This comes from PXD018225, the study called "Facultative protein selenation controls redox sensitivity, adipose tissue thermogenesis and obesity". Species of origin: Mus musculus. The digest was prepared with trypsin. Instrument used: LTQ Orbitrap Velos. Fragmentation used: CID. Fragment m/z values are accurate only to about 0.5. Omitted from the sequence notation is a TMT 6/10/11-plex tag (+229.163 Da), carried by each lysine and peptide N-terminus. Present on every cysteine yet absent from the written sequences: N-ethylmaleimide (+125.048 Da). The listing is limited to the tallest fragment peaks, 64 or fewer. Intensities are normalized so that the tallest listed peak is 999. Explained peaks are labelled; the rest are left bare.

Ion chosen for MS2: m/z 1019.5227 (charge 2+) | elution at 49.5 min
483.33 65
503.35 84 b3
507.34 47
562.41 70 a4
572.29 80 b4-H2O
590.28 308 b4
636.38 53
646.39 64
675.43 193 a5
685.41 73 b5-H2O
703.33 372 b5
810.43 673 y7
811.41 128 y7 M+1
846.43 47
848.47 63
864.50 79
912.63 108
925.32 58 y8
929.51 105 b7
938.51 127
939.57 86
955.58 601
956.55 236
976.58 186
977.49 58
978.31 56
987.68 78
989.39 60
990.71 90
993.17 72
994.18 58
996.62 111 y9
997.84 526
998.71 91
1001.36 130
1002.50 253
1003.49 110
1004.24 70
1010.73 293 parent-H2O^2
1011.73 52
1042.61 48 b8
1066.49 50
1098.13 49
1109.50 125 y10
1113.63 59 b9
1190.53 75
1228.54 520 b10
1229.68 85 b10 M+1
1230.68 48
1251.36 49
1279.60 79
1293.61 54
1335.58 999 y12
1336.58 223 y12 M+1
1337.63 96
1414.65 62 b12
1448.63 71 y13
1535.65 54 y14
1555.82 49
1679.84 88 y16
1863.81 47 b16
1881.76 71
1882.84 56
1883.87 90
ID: EGSSIPELADSVAYQSR
Estimated confidence: 99%
Modified residues: only the fixed ones; Formula: C84[13C]4H141N22[15N]O32; Explained intensity: 54%; Cleavages seen: 10 of 16; Protein's organism: Mus musculus; Order not shown by the fragments: G2-S3, P6-E7, S11-V12, A13-S16